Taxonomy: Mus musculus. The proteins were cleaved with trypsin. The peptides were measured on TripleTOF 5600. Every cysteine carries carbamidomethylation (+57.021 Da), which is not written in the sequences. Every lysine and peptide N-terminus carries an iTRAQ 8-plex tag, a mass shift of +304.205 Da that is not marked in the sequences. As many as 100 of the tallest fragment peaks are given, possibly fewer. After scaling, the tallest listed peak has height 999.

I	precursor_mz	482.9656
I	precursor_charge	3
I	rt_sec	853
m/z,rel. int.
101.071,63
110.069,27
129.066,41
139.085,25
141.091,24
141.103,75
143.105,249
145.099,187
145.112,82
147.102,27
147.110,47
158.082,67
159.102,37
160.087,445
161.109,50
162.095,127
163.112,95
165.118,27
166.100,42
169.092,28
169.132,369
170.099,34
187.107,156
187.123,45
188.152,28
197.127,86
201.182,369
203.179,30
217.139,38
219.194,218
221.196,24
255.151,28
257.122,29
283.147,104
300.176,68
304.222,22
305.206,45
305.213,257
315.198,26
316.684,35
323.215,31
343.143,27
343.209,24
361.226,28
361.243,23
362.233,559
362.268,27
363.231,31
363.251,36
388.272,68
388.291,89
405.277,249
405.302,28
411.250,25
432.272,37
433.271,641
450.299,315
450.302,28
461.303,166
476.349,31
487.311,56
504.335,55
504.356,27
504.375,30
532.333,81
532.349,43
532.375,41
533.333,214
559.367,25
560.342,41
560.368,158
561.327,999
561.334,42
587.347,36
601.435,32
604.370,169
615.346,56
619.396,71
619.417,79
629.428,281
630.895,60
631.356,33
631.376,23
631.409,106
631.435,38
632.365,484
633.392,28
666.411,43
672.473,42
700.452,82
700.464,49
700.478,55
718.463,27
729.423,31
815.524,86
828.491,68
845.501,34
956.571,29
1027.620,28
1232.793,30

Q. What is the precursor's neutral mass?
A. The expression (m/z − 1.00728) × 3 evaluates to 1445.875 Da.

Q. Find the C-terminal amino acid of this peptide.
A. P (proline).

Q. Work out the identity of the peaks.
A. 187.107 -> y2 +AP, 718.463 -> y4 +VK, 815.524 -> y5 +P, 362.233 -> b1 +G, 433.271 -> b2 +A, 561.327 -> b3 +Q, 632.365 -> b4 +A, 729.423 -> b5 +P, 828.491 -> b6 +V, 630.895 -> b7++ +K, 666.411 -> b8++ +A, 700.464 -> y4-H2O, 615.346 -> b4-NH3, 405.277 -> a2, 533.333 -> a3, 604.370 -> a4, 629.428 -> int. PVK, 101.071 -> imm(Q), 305.213 -> cleaved tag

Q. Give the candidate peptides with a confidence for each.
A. GAQAPVKAP (high, 99%)

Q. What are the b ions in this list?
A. b1, b2, b3, b4, b5, b6, b7 and b8.